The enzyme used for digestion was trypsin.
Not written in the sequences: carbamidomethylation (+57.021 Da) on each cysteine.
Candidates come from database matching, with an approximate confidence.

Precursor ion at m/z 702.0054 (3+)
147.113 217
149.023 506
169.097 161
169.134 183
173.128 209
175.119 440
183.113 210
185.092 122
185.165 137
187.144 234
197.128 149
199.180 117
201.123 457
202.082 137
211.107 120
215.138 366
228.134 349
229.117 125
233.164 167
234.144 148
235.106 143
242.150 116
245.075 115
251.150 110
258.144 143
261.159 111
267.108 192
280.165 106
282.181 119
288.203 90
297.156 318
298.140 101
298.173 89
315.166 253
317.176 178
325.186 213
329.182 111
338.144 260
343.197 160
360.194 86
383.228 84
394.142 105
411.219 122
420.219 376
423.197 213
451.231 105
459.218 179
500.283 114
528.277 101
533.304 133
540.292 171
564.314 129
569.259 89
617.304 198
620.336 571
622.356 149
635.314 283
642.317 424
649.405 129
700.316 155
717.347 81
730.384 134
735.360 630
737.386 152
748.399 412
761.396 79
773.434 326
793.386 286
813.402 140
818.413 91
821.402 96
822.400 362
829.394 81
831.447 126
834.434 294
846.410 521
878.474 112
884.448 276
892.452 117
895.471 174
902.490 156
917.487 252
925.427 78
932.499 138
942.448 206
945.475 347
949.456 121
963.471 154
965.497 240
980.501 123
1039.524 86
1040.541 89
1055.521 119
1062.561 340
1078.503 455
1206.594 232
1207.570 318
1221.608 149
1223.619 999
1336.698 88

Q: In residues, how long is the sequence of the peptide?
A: Number of residues: 19.

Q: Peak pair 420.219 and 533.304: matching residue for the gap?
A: The gap comes to 113.085. The residue that fits is leucine or isoleucine (L/I), residue mass 113.084.

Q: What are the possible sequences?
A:
1) EHAPSIIFMDEVDSIGSTR: confident, 99%

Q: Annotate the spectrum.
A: 175.119 y1 +R, 420.219 y4 +GST, 533.304 y5 +I, 620.336 y6 +S, 735.360 y7 +D, 834.434 y8 +V, 963.471 y9 +E, 1078.503 y10 +D, 267.108 b2 +EH, 338.144 b3 +A, 635.314 b6 +PSI, 748.399 b7 +I, 895.471 b8 +F, 717.347 y7-H2O, 945.475 y9-H2O, 617.304 b6-H2O, 730.384 b7-H2O, 258.144 internal-SIG, 280.165 internal-PSI-H2O, 298.173 internal-PSI, 394.142 internal-FMD
Apparently also in the isolation window: INSIQTLLPALELCHQQK (3+, m/z 702.72): 147.113 y1, 228.134 b2, 315.166 b3, 540.292 y4, 700.316 y5, 813.402 y6, 942.448 y7, 1223.619 y10, 1336.698 y11